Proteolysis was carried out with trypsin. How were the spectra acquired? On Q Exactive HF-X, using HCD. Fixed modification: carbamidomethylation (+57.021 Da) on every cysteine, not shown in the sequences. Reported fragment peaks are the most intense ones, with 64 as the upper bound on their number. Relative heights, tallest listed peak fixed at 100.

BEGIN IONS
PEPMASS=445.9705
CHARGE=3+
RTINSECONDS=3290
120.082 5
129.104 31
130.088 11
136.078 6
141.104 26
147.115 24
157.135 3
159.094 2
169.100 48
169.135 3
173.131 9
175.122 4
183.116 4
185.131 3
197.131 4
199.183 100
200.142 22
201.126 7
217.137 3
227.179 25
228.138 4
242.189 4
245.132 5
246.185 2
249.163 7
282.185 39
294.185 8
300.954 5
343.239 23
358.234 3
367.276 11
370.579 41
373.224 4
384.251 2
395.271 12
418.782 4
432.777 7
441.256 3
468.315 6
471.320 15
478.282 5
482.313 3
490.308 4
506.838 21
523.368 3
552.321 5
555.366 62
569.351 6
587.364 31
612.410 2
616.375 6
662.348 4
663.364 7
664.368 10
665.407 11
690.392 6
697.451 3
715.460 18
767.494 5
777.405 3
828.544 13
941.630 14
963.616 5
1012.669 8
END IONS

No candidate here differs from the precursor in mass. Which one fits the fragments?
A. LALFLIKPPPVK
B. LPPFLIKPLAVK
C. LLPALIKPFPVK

Option: C; peptide: LLPALIKPFPVK. The number of matched b and y ions is 4 for A, 2 for B and 16 for C.

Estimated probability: 99%
Peak annotations:
ion	m/z
imm. F	120.08
y_1-H2O	129.10
y_1-NH3	130.09
internal-PA-CO	141.10
y_1	147.12
internal-AL-CO	157.14
internal-PA	169.10
internal-PV-CO	169.14
internal-AL	185.13
internal-PV	197.13
a_2	199.18
internal-PF-CO	217.14
b_2	227.18
internal-IK	242.19
internal-PF	245.13
y_2	246.19
internal-LPA	282.19
y_5++	294.19
y_3	343.24
y_6++	358.23
a_4	367.28
y_10+++	370.58
b_4	395.27
internal-PFPV	441.26
y_8++	471.32
y_4	490.31
y_9++	506.84
internal-PALIK	523.37
y_10++	555.37
y_5	587.36
y_6	715.46
y_7	828.54
y_8	941.63
y_9	1012.67